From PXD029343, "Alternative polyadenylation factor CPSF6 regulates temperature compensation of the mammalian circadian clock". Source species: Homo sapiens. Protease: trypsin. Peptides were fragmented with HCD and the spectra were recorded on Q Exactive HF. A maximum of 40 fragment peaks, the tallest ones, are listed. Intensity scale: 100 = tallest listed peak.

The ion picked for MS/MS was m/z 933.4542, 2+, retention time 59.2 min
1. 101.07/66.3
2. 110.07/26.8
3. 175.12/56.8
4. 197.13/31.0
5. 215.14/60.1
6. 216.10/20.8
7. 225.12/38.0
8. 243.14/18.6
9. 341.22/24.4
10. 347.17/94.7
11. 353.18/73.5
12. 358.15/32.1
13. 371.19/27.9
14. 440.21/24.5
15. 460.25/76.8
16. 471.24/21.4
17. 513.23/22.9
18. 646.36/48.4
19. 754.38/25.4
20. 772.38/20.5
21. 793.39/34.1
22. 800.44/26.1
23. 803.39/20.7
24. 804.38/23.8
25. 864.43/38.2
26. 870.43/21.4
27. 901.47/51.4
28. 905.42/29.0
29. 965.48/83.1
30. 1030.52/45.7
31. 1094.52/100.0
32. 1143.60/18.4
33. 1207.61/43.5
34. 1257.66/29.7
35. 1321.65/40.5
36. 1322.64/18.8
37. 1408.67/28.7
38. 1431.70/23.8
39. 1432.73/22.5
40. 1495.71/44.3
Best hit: EIQSSNLETAM(ox)SVIGDR - 0.99
Intensity explained: 78% | Bond coverage: 13 of 16 | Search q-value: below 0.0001 | Protein match: Huntingtin-interacting protein K (HYPK, Q9NX55) | Position in protein: 46-62 | Protein's organism: Homo sapiens | Measured neutral mass: 1864.894 Da | Order not fixed by the main ion series: E1-I2, S12-V13, G15-D16
Marked peaks:
Q immonium	101.07
y1	175.12
a2	215.14
QS internal	216.10
b2-H2O	225.12
b2	243.14
y3	347.17
b3-H2O	353.18
b3	371.19
b4-H2O	440.21
y4	460.25
y6	646.36
b7-H2O	754.38
b7	772.38
y7	793.39
y8-CH4SO	800.44
y15-H2O++	803.39
y8	864.43
y9-CH4SO	901.47
y9	965.48
y10-CH4SO	1030.52
y10	1094.52
y11	1207.61
y12	1321.65
y13	1408.67
y14	1495.71